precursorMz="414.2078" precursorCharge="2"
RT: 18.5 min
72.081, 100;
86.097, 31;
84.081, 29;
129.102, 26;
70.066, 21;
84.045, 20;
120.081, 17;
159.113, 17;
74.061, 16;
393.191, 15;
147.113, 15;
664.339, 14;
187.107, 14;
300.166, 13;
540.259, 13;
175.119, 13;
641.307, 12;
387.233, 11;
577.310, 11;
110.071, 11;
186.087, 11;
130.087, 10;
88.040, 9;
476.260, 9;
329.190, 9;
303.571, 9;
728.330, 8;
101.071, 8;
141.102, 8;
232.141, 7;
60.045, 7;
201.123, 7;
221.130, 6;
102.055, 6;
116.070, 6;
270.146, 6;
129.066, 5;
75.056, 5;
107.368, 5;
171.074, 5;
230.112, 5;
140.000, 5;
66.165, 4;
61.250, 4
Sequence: VSTFAM[Oxidation]R
Probability: 99%
Mods: oxidation on M6
Molecular formula: C35H58N10O11S
Theoretical neutral mass: 826.4007 Da
Precursor mass error: +0.4 ppm
Intensity explained: 45%
Backbone bonds with an ion: 4 of 6
From protein: Acyl-coenzyme A thioesterase MBLAC2 (MBLAC2, A5PJT0)
Protein's organism: Bos taurus
Residues whose order the peaks leave open: V1-S2, A5-M6
Labelled peaks:
60.05	immonium S
72.08	immonium V
74.06	immonium T
120.08	immonium F
159.11	a2
175.12	y1
187.11	b2
270.15	b3-H2O
393.19	y3
476.26	y4-CH4SO
540.26	y4
577.31	y5-CH4SO
641.31	y5
664.34	y6-CH4SO

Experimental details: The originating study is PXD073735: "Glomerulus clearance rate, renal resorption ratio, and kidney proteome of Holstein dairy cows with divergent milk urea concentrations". The specimen is from Bos taurus. Experimental condition: strain: German Holstein; material: kidney cortex and medulla; medium: total mixed ration, 15% crude protein. Protein cleavage by trypsin. The instrument in this experiment was Q Exactive HF.